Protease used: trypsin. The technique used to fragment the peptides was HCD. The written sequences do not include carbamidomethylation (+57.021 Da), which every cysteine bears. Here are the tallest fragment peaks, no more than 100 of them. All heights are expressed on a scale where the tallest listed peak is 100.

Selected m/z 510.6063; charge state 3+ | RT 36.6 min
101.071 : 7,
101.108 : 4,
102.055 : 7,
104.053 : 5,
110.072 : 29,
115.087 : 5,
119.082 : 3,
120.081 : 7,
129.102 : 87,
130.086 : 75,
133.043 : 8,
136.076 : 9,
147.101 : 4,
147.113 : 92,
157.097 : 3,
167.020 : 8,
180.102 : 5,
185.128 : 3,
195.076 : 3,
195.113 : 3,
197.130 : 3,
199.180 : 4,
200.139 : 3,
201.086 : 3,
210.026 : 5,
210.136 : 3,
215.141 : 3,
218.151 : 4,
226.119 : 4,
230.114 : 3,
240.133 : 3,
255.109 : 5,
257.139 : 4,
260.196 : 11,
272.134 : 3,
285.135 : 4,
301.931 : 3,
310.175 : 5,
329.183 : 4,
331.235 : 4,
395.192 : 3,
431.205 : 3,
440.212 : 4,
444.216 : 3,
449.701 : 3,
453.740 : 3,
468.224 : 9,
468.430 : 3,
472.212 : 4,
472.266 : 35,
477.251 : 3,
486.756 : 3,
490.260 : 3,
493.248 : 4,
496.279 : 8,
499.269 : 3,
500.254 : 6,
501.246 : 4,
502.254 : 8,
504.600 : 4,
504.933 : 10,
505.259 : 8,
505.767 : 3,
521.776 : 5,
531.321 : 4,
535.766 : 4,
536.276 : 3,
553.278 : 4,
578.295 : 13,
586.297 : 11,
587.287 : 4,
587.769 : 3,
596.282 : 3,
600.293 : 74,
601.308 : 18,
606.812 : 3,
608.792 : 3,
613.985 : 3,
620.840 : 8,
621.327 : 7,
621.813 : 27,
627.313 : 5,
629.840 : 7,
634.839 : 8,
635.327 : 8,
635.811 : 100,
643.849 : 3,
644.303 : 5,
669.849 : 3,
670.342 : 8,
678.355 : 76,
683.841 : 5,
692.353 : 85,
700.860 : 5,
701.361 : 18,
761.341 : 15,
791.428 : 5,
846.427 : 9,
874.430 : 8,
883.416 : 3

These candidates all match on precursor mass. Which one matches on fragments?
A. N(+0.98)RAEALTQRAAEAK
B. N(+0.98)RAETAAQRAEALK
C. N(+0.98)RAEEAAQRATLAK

Option B, N(+0.98)RAETAAQRAEALK. Compare the matched b and y ions: 6 for A, 13 for B and 8 for C.

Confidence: very strong
Assigned peaks: y1 at 147.11; y2 at 260.20; y3 at 331.24; y5 at 531.32; y12(2+) at 629.84; y13(3+) at 472.27; b2 at 272.13; b4 at 472.21; b6 at 644.30; b9(2+) at 500.25; b10(2+) at 535.77; b11(2+) at 600.29; b12(2+) at 635.81; b13(2+) at 692.35; y1-H2O at 129.10; y1-NH3 at 130.09; y12-H2O(2+) at 620.84; y12-NH3(2+) at 621.33; b2-NH3 at 255.11; b13-NH3(2+) at 683.84; prec-H2O(3+) at 504.60; prec-NH3(3+) at 504.93; internal-AL at 185.13; internal-AE at 201.09; imm Q at 101.07; imm K at 101.11; imm E at 102.06